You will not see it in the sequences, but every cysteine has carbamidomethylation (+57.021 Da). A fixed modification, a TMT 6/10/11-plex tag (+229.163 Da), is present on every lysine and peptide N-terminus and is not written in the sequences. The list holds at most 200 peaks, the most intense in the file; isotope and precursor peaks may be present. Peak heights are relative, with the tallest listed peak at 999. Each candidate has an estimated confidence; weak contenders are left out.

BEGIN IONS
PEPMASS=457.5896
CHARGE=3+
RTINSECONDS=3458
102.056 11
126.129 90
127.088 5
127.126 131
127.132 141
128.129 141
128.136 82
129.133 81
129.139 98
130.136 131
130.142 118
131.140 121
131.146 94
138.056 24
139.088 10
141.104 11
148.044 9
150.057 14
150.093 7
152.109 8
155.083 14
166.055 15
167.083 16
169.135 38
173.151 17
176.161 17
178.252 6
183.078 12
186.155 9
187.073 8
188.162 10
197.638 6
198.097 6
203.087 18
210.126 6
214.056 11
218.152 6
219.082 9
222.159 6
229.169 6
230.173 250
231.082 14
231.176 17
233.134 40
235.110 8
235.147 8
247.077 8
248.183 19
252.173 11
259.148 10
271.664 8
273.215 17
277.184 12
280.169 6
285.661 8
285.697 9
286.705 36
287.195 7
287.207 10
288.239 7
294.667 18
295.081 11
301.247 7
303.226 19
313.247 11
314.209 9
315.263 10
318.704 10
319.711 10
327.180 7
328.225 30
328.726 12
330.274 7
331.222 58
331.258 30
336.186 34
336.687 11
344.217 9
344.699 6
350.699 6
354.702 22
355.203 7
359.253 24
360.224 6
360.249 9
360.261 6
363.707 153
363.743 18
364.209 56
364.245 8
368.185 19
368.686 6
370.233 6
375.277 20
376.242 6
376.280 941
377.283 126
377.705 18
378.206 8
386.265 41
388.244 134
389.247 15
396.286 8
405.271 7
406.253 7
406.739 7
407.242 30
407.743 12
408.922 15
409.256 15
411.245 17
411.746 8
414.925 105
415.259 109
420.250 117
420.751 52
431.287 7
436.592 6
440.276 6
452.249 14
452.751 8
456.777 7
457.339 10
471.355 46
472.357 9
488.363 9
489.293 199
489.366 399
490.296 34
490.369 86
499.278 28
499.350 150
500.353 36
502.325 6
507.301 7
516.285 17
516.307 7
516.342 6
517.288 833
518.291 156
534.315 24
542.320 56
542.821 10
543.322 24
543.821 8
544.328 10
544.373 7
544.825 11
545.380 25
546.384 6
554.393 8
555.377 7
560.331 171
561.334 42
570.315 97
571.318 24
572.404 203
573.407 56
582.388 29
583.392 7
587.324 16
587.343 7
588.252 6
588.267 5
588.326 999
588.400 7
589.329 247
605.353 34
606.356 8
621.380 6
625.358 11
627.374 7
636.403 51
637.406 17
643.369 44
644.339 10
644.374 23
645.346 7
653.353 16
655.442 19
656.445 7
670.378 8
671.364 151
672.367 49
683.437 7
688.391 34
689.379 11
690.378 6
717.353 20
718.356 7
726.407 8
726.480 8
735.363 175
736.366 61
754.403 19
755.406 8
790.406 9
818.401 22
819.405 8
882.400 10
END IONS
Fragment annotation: 376.280 [y1], 489.366 [y2], 636.403 [y3], 318.704 [y3²⁺], 331.222 [b1], 388.244 [b2], 517.288 [b3], 588.326 [b4], 735.363 [b5], 882.400 [b6], 359.253 [y1-NH3], 471.355 [y2-H2O], 572.404 [y3-CH4SO], 286.705 [y3-CH4SO²⁺], 370.233 [b2-H2O], 499.278 [b3-H2O], 570.315 [b4-H2O], 671.364 [b5-CH4SO], 717.353 [b5-H2O], 818.401 [b6-CH4SO], 303.226 [a1], 360.249 [a2], 489.293 [a3], 560.331 [a4], 187.073 [int GE], 219.082 [int AM(ox)], 295.081 [int M(ox)M(ox)], 102.056 [Imm-E], 230.173 [tag ion], 126.129 [tag reporter], 127.126 [tag reporter], 127.132 [tag reporter], 128.129 [tag reporter], 128.136 [tag reporter], 129.133 [tag reporter], 129.139 [tag reporter], 130.136 [tag reporter], 130.142 [tag reporter], 131.140 [tag reporter], 131.146 [tag reporter], 231.176 [tag ion iso1], 287.207 [y3-CH4SO²⁺ iso1], 377.283 [y1 iso1], 389.247 [b2 iso1], 472.357 [y2-H2O iso1], 490.296 [a3 iso1], 490.369 [y2 iso1], 518.291 [b3 iso1], 561.334 [a4 iso1], 571.318 [b4-H2O iso1], 573.407 [y3-CH4SO iso1], 589.329 [b4 iso1], 637.406 [y3 iso1], 672.367 [b5-CH4SO iso1], 718.356 [b5-H2O iso1], 736.366 [b5 iso1], 819.405 [b6-CH4SO iso1]
Top hit: TGEAM(ox)M(ox)IK
P(correct): 99%
Mods: oxidation on M5 and oxidation on M6
Molecular formula: C52[13C]8H105N11[15N]2O18S2
Theoretical neutral mass: 1369.7351 Da
Mass error: +8.6 ppm
Bonds covered: 7 of 7
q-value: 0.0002
Protein match: Extracellular solute-binding protein family 5 (Dhaf_3016, B8FZX8)

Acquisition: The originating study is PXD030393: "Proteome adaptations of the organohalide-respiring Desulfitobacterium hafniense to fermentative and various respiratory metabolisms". The biological material was derived from Desulfitobacterium hafniense DCB-2. The sample: strain: DCB-2; material: cells; extract: OFF-Gel peptide fraction; fraction: 07. Protease used: trypsin. Mass spectrometer: Orbitrap Fusion Lumos. Fragmentation method: HCD.